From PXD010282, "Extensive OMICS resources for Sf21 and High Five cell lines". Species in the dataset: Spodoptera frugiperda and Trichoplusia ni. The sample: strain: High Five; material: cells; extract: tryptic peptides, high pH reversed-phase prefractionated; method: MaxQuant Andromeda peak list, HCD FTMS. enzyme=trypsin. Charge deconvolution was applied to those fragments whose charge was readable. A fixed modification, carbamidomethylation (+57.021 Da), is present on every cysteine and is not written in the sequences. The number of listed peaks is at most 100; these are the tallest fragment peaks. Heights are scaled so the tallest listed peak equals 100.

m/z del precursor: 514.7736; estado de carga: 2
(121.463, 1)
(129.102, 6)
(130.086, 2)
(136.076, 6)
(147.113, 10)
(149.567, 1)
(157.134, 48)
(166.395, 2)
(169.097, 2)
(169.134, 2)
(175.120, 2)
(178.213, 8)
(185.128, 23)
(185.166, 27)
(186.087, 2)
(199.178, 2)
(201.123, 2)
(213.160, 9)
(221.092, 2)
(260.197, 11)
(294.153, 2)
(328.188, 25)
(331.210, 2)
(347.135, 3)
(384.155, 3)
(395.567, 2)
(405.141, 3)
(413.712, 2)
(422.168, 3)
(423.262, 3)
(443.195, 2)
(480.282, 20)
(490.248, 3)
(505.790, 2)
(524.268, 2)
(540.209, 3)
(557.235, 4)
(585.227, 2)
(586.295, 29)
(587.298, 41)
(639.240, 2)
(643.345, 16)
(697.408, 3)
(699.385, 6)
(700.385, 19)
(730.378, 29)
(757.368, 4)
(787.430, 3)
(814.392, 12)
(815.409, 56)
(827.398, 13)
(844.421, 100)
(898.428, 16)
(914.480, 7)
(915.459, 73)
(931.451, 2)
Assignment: LANSYGYIK, 0.99
PTMs: none
Monoisotopic mass: 1027.5338 Da
Explained intensity: 56%
Bonds covered: 8 of 8
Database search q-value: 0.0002
Fragment ions: 129.102 = y(1)-H2O | 130.086 = y(1)-NH3 | 136.076 = imm(Y) | 147.113 = y(1) | 157.134 = a(2) | 185.128 = b(2) | 186.087 = int AN | 221.092 = int YG | 260.197 = y(2) | 384.155 = int YGY | 413.712 = y(7)-H2O 2+ | 422.168 = int NSYG | 423.262 = y(3) | 480.282 = y(4) | 643.345 = y(5) | 730.378 = y(6) | 827.398 = y(7)-NH3 | 844.421 = y(7) | 898.428 = y(8)-NH3 | 915.459 = y(8)